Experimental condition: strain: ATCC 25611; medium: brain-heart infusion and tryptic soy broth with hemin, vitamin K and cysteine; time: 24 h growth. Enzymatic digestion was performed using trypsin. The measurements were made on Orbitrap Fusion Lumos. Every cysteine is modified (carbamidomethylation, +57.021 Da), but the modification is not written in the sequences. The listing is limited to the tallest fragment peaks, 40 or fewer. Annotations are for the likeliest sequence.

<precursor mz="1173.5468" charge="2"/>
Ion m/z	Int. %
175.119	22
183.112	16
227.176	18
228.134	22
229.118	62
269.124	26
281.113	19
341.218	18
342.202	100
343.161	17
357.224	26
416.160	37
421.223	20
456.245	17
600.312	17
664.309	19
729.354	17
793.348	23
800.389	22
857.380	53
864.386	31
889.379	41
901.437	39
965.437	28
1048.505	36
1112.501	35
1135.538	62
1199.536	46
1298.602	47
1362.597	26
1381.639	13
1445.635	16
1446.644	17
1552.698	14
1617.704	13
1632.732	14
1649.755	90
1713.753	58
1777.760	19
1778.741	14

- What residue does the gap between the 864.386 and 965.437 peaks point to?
  A residue mass of 101.048, that of threonine (T), matches the observed gap of 101.051.

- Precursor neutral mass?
  Mass (neutral) 2345.079 Da, computed as (m/z − 1.00728) × 2.

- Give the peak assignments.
  - 342.202: b3
- 1135.538: y10-64
- 229.118: b2
- 1713.753: y15-64
- 857.380: y15-64^2+
- 1298.602: y11-64
- 1199.536: y10
- 889.379: y15^2+
- 901.437: y8-64
- 416.160: int(PGNM[Oxidation])
- 1048.505: y9-64
- 1112.501: y9
- 864.386: y7
- 965.437: y8
- 1362.597: y11
- 357.224: y3-64
- 269.124: int(NPG)
- 793.348: y6
- 175.119: y1
- 800.389: y7-64
- 421.223: y3
- 1777.760: y15
- 664.309: y5
- 341.218: int(LLN)
- 1446.644: y12-64 13C
- 729.354: y6-64
- 600.312: y5-64
- 456.245: int(DLLN)
- 1445.635: y12-64
- 1381.639: b12

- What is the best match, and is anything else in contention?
  IDLLNPGNM[Oxidation]YSFTAEQDM[Oxidation]VR
Conf.: probable

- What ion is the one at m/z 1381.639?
  m/z 1381.639 is identified as b12, representing the first 12 residues (IDLLNPGNMYSF), charge 1+.

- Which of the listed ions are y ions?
  y1, y3, y5, y6, y7, y8, y9, y10, y11 and y15.

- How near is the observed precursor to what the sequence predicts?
  The calculated m/z equals 1173.5407; accordingly, the error equals +5.2 ppm.